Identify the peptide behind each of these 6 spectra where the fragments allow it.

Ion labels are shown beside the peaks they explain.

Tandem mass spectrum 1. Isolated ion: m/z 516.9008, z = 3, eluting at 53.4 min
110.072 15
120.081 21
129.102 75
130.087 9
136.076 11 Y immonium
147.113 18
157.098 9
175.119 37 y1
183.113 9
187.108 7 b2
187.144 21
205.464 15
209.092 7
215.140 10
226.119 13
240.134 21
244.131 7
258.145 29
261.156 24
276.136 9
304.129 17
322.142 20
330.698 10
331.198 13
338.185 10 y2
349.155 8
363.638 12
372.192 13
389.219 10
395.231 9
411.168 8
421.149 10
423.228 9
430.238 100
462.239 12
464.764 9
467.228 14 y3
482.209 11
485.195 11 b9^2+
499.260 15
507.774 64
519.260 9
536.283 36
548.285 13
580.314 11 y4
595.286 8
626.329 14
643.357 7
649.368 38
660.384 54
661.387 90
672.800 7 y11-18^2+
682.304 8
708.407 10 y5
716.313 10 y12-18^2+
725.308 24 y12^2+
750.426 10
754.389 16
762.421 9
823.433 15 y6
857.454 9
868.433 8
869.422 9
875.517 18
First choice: VSISEGDDKIEYR with a calcium ion in place of two protons (+37.947 Da); the site is not settled
Chance of being right: 0.40
Alternatives: none of these (confidence 0.60)

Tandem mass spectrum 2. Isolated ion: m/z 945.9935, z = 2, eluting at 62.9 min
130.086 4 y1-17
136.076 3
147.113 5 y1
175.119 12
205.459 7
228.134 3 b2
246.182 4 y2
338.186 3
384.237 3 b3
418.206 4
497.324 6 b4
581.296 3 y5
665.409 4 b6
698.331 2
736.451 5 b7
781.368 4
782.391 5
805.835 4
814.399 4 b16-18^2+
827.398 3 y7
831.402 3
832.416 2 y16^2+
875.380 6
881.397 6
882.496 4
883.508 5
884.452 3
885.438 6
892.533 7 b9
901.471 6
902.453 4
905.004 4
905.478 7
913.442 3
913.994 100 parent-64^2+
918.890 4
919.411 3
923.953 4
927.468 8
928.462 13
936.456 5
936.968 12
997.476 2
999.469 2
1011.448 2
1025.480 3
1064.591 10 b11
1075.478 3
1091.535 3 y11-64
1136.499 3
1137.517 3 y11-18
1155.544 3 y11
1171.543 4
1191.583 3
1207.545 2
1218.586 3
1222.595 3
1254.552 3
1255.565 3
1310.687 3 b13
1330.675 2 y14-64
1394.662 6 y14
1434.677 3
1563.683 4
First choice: LNRLPAAGVGDM(ox)VM(diox)ATVK
Chance of being right: 0.90
Alternatives: none close
Order taken from the database: L1-N2, P5-A6, G8-V9, G10-D11, M12-V13, M14-T16

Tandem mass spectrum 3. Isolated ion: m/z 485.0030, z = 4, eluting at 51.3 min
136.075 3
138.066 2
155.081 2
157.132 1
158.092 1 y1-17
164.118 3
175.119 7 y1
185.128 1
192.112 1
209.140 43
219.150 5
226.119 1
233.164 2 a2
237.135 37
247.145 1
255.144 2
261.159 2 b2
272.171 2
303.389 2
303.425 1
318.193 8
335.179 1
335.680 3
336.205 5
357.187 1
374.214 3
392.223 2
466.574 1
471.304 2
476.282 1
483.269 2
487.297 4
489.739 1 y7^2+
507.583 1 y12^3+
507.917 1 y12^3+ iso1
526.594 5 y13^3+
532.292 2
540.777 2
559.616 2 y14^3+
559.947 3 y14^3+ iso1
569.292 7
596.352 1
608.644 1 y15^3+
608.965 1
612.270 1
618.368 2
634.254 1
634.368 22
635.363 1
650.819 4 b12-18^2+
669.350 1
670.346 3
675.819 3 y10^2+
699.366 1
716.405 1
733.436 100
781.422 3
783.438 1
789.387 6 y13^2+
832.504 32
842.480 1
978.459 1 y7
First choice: IFVGGIKEDTEEH(cam)HLR
Chance of being right: 0.10
Alternatives: IFVGGIKEDTEEHH(cam)LR (confidence 0.10); IFVGGIKEDTE(cam)EHHLR (confidence 0.05); LFVGGIKEDTE(cam)EHHLR (confidence 0.05); none of these (confidence 0.70)

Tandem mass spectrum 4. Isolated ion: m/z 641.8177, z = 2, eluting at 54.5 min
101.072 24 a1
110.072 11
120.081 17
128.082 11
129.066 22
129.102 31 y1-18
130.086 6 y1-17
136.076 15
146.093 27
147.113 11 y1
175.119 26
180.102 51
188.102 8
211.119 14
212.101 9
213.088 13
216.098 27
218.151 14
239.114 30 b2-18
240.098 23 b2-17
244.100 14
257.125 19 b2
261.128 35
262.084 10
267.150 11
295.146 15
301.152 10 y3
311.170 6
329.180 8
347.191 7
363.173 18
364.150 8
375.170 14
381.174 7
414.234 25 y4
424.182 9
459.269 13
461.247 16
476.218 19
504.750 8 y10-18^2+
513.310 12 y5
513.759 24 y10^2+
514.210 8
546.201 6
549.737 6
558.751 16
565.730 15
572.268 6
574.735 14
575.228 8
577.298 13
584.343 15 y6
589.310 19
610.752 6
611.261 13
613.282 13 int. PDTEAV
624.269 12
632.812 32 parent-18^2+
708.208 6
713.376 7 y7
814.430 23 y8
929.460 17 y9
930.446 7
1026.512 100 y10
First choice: QQPDTEAVLN(-nh3)GK
Chance of being right: 0.70
Alternatives: none of these (confidence 0.30)

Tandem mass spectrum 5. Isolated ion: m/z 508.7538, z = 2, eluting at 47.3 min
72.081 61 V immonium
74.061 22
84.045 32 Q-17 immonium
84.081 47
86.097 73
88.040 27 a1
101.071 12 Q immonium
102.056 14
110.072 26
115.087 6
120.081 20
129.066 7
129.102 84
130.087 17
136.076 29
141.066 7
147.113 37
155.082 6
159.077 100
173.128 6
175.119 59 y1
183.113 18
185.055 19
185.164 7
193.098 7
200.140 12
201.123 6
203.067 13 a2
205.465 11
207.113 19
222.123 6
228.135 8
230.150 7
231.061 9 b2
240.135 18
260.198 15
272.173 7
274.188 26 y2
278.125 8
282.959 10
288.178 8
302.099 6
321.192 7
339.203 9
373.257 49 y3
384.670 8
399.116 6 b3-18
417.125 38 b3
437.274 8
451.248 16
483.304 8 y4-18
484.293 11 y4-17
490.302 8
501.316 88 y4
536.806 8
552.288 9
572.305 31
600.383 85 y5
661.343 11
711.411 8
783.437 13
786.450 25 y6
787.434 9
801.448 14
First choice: DDE(cam)VQVVR
Chance of being right: 0.75
Alternatives: none of these (confidence 0.25)

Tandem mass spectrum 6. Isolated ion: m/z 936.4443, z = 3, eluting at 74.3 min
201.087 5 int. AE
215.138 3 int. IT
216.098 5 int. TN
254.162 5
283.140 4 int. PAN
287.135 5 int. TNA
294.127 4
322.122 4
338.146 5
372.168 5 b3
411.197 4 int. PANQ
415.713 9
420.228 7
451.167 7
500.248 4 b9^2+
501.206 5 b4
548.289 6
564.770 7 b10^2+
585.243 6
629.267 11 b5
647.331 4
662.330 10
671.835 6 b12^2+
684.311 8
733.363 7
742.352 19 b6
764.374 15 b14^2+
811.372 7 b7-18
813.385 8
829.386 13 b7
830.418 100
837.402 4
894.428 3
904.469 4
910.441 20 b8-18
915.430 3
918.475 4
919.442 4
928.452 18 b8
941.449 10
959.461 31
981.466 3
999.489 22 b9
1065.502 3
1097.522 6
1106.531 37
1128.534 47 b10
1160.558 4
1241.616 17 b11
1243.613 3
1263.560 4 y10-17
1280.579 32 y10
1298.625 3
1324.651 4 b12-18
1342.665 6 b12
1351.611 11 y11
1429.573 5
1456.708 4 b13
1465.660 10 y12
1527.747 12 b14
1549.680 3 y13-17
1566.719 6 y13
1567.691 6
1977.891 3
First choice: AYHEQLSVAEITNAC(cam)FE(cam)PANQMVK
Chance of being right: 0.40
Alternatives: AYHEQLSVAEITNAC(cam)FEPANQM(cam)VK (confidence 0.30); none of these (confidence 0.30)
The peaks do not settle the modification site.

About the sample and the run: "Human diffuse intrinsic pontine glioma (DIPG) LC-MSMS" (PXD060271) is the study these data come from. Material from Homo sapiens was analysed. Sample conditions: material: cells; extract: anti-Flag immunoprecipitation. The proteins underwent trypsin digestion. Run on Q Exactive HF, fragmented with HCD.